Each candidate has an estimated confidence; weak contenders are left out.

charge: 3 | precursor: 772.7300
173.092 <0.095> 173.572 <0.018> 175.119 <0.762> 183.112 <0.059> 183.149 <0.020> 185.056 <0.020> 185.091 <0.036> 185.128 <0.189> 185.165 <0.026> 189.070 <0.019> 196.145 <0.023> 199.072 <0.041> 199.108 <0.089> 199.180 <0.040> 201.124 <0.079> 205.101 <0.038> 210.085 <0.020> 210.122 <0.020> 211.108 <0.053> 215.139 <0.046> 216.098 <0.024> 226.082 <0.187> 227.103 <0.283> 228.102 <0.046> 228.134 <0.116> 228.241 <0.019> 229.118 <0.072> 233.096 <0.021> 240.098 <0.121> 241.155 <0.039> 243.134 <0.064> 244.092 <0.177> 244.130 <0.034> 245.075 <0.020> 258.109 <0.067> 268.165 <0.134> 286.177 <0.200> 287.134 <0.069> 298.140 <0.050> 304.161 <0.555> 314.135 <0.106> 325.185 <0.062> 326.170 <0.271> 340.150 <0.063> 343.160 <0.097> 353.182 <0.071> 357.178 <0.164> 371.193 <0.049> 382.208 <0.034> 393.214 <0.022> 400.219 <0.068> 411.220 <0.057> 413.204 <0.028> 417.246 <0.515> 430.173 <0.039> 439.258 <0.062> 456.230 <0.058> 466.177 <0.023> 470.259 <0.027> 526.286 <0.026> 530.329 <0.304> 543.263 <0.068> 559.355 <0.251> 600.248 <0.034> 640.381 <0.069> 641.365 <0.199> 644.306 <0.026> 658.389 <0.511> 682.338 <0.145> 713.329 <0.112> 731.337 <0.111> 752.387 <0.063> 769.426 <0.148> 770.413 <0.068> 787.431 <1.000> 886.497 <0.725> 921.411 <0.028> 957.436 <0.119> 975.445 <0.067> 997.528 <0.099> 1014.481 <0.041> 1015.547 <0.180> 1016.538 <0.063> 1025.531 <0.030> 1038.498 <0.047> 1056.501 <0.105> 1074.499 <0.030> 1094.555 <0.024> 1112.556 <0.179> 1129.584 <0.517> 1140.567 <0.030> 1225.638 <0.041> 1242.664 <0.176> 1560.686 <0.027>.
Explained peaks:
175.119: y(1)
304.161: y(2)
417.246: y(3)
530.329: y(4)
658.389: y(5)
787.431: y(6)
886.497: y(7)
1015.547: y(8)
1129.584: y(9)
1242.664: y(10)
185.128: b(2)
286.177: b(3)
975.445: b(10)
287.134: y(2)-NH3
400.219: y(3)-NH3
640.381: y(5)-H2O
641.365: y(5)-NH3
769.426: y(6)-H2O
997.528: y(8)-H2O
1112.556: y(9)-NH3
1225.638: y(10)-NH3
268.165: b(3)-H2O
456.230: b(5)-H2O
543.263: b(6)-H2O
644.306: b(7)-H2O
731.337: b(8)-H2O
957.436: b(10)-H2O
1056.501: b(11)-H2O
173.092: AT internal
185.091: SP internal
189.070: MG internal
199.108: PE-CO internal
201.124: EV-CO internal
205.101: TM-CO internal
211.108: EV-H2O internal
215.139: LE-CO internal
216.098: NE-CO internal
226.082: NE-H2O internal
227.103: PE internal
228.134: IN internal
229.118: EV internal
233.096: TM internal
240.098: EQ-H2O internal
243.134: LE internal
244.092: NE internal
258.109: EQ internal
314.135: SPE internal
326.170: PEV internal
343.160: NEV internal
353.182: EQI-H2O internal
357.178: INE internal
371.193: EQI internal
413.204: SPEV internal
470.259: VEQI internal
682.338: PEVINE internal
Matches:
1) IATMGSTSPEVINEVEQILER	firm, 99%
Modifications: none
Formula: C98H166N26O36S
Intensity explained: 85%
Backbone bonds with an ion: 13 of 20
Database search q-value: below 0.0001
Protein: Flagellar motor switch protein FliG (fliG, A0A0B6AN87)
Location: 166-186
Species: Priestia megaterium
Neutral mass: 2315.168 Da
Order not fixed by the main ion series: I1-A2, M4-E10

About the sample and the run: Organism: Priestia megaterium NBRC 15308 = ATCC 14581. Conditions of this sample: strain: NBRC 15308 (ATCC 14581). Proteolysis: trypsin. For these measurements the instrument was Q Exactive.